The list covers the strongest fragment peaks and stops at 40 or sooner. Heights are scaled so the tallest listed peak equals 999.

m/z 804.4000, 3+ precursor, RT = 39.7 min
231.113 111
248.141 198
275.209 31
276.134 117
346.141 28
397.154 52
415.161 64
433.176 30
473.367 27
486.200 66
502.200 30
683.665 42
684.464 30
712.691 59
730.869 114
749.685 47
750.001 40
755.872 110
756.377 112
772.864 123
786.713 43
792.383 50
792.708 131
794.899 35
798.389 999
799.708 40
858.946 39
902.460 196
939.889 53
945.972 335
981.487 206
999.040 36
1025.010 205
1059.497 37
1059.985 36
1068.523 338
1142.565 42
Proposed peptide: QFSSASSQQGQEEKEEDLKKK
Probability: 90%
Calculated monoisotopic mass: 2410.1612 Da; Explained intensity: 70%; Bond coverage: 9 of 20; Precursor neutral mass: 2410.178 Da
Assigned peaks: 248.141 is a2; 275.209 is y2; 276.134 is b2; 346.141 is b3-NH3; 433.176 is b4-NH3; 730.869 is y12²⁺; 794.899 is y13²⁺; 798.389 is prec-H2O³⁺; 858.946 is y14²⁺; 902.460 is y15²⁺; 939.889 is b17-NH3²⁺; 945.972 is y16²⁺; 981.487 is y17²⁺; 1025.010 is y18²⁺; 1059.985 is b19-H2O²⁺; 1068.523 is y19²⁺

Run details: Material from Homo sapiens was analysed. The sample: material: glioblastoma cell line cells. MS2 fragmentation method: HCD.